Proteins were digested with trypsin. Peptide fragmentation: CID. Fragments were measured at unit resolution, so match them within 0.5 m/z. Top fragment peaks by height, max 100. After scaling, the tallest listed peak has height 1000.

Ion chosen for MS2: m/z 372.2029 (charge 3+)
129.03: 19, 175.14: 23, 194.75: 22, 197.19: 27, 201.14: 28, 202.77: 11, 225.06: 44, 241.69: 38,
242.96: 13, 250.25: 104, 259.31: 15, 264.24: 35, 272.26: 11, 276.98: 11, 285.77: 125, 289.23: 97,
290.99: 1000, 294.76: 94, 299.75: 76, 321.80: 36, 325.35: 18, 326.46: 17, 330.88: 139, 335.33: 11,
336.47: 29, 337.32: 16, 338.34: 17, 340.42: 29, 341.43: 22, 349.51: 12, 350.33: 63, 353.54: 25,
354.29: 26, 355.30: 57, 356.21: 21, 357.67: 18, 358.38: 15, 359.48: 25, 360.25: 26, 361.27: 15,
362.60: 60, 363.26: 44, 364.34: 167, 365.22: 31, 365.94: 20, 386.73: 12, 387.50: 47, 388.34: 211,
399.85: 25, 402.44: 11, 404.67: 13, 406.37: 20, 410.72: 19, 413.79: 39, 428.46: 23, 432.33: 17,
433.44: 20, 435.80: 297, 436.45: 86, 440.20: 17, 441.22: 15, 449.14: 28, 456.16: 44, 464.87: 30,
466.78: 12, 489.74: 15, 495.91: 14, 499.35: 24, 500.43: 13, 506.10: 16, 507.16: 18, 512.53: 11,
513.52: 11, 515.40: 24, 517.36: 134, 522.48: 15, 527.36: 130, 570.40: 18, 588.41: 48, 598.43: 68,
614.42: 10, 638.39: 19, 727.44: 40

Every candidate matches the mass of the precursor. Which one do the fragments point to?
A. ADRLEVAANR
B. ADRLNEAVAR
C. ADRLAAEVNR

Candidate C: ADRLAAEVNR.

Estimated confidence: almost certain, 99%
Assignments: 175.14: y1 | 264.24: b5(2+) | 285.77: y5-18(2+) | 289.23: y2 | 290.99: b6-18(2+) | 294.76: y5(2+) | 299.75: b6(2+) | 364.34: b7(2+) | 388.34: y3 | 413.79: b8(2+) | 464.87: y8(2+) | 517.36: y4 | 527.36: b5 | 588.41: y5 | 598.43: b6 | 727.44: b7